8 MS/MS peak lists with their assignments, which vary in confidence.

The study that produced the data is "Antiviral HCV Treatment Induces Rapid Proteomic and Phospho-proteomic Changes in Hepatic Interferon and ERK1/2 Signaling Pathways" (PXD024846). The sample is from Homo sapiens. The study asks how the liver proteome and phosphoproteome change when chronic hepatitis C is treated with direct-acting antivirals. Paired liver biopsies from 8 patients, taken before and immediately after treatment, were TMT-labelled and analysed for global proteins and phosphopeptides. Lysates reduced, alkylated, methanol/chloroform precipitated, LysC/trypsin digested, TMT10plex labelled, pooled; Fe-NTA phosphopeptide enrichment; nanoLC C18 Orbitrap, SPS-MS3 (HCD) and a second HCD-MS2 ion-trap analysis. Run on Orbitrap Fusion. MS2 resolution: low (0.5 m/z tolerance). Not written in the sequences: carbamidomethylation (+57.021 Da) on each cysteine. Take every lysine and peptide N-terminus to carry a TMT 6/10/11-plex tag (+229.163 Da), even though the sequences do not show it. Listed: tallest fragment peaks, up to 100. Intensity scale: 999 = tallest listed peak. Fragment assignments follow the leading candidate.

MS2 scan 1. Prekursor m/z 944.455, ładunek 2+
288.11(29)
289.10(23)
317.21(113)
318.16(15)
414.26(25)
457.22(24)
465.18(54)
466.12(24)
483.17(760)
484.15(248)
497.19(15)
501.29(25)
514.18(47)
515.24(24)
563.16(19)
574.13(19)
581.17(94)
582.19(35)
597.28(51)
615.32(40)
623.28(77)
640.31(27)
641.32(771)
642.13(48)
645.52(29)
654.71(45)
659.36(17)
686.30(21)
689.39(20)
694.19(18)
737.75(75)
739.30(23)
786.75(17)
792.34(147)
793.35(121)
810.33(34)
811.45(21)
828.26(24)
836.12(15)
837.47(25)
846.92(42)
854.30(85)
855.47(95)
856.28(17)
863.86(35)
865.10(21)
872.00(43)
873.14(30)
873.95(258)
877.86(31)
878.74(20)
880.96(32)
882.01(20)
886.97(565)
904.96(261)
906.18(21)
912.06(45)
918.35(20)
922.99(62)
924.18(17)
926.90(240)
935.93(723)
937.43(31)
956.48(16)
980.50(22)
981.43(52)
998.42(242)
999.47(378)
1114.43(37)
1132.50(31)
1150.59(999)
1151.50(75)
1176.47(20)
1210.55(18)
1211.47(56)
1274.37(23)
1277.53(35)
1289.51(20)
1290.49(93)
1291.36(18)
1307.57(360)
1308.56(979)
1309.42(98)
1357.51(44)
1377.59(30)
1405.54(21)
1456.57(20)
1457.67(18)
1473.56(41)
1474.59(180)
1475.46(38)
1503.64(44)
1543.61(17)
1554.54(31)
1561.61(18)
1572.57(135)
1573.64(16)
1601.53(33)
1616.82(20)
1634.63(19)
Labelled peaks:
y2	288.11
b1	317.21
b2	414.26
b3-H3PO4	483.17
b3-H3PO4 iso1	484.15
y4	514.18
b3-H2O	563.16
b3	581.17
b3 iso1	582.19
y5-H2O	597.28
y5	615.32
y6	686.30
y7-H2O	739.30
b6-H3PO4	792.34
y8	854.30
y10-H2O	980.50
y10-NH3	981.43
y10	998.42
y13-NH3	1290.49
y13-NH3 iso1	1291.36
y13	1307.57
y14-H2O	1456.57
y14-H2O iso1	1457.67
y15-H3PO4	1473.56
y14	1474.59
y14 iso1	1475.46
y15-NH3	1554.54
a14	1572.57
Proposed peptides:
* SPS[Phospho]PPDGSPAATPEIR, probable, 95%
Chemical formula: C75[13C]4H128N20[15N]O30P
Explained intensity: 29%
Residues the ladder does not order: P4-D6, G7-S8, P9-A10, P13-E14, I15-R16

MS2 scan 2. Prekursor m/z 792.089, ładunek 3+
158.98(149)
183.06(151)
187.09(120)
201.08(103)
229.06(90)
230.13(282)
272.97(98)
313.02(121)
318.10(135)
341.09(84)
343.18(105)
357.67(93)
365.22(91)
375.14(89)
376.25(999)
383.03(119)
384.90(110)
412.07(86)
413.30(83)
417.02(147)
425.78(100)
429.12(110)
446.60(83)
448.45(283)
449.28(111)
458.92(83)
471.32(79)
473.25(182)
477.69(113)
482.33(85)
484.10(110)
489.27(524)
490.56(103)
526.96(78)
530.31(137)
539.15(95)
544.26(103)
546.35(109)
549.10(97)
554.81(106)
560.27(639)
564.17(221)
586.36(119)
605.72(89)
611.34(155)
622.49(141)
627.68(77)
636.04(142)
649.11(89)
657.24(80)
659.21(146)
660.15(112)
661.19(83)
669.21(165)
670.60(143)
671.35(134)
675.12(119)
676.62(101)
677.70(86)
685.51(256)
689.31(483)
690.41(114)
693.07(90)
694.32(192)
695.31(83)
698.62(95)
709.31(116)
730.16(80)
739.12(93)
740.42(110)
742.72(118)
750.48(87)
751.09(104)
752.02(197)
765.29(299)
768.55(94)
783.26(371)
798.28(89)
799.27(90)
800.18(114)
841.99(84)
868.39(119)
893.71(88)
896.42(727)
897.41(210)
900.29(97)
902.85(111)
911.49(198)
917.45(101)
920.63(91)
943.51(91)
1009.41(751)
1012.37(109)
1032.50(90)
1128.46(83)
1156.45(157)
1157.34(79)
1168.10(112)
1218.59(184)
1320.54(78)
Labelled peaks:
y1	376.25
y2-H2O	471.32
y2	489.27
y3	560.27
y4-H2O	671.35
y4	689.31
y4 iso1	690.41
b5-H2O	765.29
b5	783.26
a6	868.39
b6	896.42
b6 iso1	897.41
b7-H3PO4	911.49
y6	917.45
b15^2	943.51
b7	1009.41
y7	1032.50
b8	1156.45
b8 iso1	1157.34
y9	1218.59
Proposed peptides:
* ST[Phospho]ITALLFGEDDLEALK, possible, 55%
* S[Phospho]TITALLFGEDDLEALK, possible, 40%

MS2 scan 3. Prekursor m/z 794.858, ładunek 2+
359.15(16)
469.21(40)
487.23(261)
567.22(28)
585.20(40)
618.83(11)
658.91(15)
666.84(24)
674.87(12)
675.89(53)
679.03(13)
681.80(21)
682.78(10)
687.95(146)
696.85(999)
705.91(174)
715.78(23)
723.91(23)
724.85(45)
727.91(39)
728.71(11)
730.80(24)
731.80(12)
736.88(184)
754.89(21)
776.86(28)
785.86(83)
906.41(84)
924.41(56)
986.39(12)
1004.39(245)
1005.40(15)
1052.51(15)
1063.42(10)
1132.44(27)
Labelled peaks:
y3	359.15
b3-H3PO4	487.23
b3-H2O	567.22
b3	585.20
prec-H2O^2	785.86
y8-H3PO4	906.41
y8	1004.39
y8 iso1	1005.40
b7	1063.42
b8-H3PO4	1132.44
Proposed peptides:
* SST[Phospho]PPRQS[Phospho]PSR, possible, 45%
* S[Phospho]STPPRQS[Phospho]PSR, unlikely, 20%
* SS[Phospho]TPPRQS[Phospho]PSR, unlikely, 10%
* SST[Phospho]PPRQSPS[Phospho]R, unlikely, 5%

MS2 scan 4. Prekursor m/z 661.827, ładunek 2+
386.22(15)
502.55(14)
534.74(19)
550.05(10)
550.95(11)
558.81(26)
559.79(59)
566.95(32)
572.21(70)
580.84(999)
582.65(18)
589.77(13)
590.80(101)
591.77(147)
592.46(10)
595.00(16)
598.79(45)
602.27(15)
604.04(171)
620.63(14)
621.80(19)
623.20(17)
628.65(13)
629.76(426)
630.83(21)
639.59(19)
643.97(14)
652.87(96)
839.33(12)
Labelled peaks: none
Proposed peptides: no confident match

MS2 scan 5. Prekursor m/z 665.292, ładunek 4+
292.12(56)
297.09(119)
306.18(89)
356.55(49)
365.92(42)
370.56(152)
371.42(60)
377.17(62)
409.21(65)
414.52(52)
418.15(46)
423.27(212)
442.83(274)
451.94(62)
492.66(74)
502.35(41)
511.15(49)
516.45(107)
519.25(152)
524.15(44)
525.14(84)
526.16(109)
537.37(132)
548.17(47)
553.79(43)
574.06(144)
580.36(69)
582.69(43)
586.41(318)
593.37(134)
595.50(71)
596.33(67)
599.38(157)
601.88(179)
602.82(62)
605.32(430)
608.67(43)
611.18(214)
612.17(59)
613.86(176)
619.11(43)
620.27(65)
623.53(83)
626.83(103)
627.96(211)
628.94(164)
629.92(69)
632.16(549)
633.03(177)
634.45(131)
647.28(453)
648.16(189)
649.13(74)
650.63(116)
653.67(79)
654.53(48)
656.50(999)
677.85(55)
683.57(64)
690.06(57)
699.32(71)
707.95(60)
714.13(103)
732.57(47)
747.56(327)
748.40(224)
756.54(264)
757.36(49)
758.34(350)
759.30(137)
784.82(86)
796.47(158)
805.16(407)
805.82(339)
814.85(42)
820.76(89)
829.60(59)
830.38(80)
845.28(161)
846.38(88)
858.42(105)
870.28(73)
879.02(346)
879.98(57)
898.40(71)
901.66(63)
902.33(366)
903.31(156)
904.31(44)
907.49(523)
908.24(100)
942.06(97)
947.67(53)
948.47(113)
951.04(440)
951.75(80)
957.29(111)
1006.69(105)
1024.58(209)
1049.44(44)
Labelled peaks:
b1	377.17
y3	418.15
y4	519.25
b2	524.15
y13^3	537.37
y14^3	586.41
y15^3	605.32
b3	611.18
b3 iso1	612.17
y10^2	613.86
y16^3	634.45
y5	647.28
y5 iso1	648.16
y12^2	747.56
y13-H3PO4^2	756.54
b4	758.34
b4 iso1	759.30
y13^2	805.16
b5	845.28
b5 iso1	846.38
y15-H3PO4^2	858.42
y14^2	879.02
b6	902.33
b6 iso1	903.31
y15^2	907.49
y16^2	951.04
b15-H3PO4^2 or b14^2	957.29
b15^2	1006.69
y17^2	1024.58
b7	1049.44
Proposed peptides:
* M[Oxidation]FSFSGFDS[Phospho]TNQHTVQTENR, possible, 50%
* M[Oxidation]FSFSGFDST[Phospho]NQHTVQTENR, possible, 40%
* M[Oxidation]FSFSGFDSTNQHT[Phospho]VQTENR, unlikely, 10%

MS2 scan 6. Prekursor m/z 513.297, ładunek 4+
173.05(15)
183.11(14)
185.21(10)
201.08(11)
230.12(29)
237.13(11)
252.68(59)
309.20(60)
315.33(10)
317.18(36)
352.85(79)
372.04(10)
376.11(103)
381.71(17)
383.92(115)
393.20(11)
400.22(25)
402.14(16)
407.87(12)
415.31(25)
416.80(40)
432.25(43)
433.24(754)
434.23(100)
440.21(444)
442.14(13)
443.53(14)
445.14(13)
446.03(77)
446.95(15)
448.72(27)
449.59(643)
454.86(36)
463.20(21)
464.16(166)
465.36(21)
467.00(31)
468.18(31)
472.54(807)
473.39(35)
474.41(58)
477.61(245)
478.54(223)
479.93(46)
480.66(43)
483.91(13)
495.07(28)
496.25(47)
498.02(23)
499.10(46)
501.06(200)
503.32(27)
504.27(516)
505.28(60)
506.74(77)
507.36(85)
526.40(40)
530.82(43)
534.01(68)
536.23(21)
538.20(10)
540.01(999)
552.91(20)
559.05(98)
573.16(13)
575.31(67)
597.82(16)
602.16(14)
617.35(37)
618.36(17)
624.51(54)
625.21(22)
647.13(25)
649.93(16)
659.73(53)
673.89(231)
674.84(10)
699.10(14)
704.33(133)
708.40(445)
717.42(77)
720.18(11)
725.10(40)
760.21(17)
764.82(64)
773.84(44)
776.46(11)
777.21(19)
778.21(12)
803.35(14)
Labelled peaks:
y1	376.11
b7-H3PO4^3	383.92
y2	433.24
y2 iso1	434.23
b8^3	449.59
y3	504.27
b11-H3PO4^3	507.36
b6-H3PO4^2 or b11^3	540.01
b12^3	559.05
b7-H3PO4^2	575.31
y4	617.35
y4 iso1	618.36
b8^2	673.89
y5	704.33
b9-H2O^2	708.40
b10-H3PO4^2	725.10
Proposed peptides:
* KPSHTS[Phospho]AVSIAGK, possible, 40%
* KPS[Phospho]HTSAVSIAGK, unlikely, 30%
* KPSHT[Phospho]SAVSIAGK, unlikely, 25%

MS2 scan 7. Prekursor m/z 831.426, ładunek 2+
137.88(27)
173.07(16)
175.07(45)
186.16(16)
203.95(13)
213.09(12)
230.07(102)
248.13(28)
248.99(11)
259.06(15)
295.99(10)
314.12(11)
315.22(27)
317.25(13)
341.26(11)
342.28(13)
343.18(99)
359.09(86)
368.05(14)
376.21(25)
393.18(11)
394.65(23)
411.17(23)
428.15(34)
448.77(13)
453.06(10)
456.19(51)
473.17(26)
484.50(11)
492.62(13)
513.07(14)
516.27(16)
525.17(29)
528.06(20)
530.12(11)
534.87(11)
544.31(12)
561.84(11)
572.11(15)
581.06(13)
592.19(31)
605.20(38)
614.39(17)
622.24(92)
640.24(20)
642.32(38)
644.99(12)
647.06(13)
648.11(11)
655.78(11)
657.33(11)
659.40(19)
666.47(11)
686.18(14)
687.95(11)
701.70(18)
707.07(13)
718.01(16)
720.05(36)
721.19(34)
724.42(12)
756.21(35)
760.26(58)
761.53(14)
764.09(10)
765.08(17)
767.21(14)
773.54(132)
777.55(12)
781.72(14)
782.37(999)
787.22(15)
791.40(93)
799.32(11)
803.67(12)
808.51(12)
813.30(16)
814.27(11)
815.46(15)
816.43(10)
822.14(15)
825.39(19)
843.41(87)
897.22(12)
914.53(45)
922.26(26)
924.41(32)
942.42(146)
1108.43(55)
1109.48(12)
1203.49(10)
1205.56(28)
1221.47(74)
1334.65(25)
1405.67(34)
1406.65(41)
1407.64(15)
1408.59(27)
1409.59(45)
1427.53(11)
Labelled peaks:
y1	175.07
a1	315.22
b1	343.18
y3	359.09
y4-H3PO4	428.15
b2	456.19
y5-H3PO4	525.17
y5-H2O	605.20
y6-H3PO4	622.24
b4	642.32
b5	756.21
prec-H3PO4^2	782.37
b6	843.41
a7	914.53
y9-H3PO4	922.26
b7-H2O	924.41
b7	942.42
y11-H3PO4	1108.43
y11-H3PO4 iso1	1109.48
b10-H3PO4	1205.56
y12-H3PO4	1221.47
Proposed peptides:
* LLGENSVPPS[Phospho]PSR, confident, 98%
Chemical formula: C66[13C]4H118N18[15N]O25P
Explained intensity: 56%
Residues the ladder does not order: G3-E4, P8-S10, P11-S12

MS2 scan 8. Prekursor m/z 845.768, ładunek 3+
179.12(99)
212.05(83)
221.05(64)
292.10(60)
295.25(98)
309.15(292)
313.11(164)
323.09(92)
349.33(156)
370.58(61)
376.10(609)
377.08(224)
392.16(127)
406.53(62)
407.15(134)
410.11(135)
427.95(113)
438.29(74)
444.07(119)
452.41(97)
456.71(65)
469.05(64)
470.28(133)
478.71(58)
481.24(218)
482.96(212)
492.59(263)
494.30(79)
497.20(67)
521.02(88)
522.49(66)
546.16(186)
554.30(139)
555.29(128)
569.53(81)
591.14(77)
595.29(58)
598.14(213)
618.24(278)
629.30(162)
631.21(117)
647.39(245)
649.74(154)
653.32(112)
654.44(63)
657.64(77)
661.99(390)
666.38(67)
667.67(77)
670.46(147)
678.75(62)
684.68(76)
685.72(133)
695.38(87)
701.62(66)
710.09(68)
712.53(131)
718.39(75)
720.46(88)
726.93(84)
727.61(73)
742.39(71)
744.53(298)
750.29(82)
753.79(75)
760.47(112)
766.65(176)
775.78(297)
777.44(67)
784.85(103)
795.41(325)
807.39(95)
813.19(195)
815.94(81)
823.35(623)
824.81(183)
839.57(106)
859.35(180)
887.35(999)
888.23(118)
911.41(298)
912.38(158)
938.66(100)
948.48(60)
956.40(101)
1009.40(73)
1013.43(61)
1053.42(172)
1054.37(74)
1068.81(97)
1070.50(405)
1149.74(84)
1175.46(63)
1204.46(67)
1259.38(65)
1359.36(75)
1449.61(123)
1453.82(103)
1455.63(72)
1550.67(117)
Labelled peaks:
y1	376.10
y3	546.16
y4-H2O	629.30
y4	647.39
b4 or y11-H2O^2	661.99
y12-H3PO4^2	678.75
y5	744.53
y14-H2O^2	815.94
y14^2	824.81
a6	859.35
b6	887.35
b6 iso1	888.23
y6	911.41
a7	956.40
y8-H3PO4	1013.43
a8	1053.42
y9-H3PO4	1070.50
y13-H3PO4	1453.82
Proposed peptides:
* M[Oxidation]PSTPQPPNTAGTVS[Phospho]PTGIK, confident, 98%
Chemical formula: C101[13C]8H182N25[15N]2O37PS
Explained intensity: 32%
Residues the ladder does not order: M1-Q6, P7-V14, G18-I19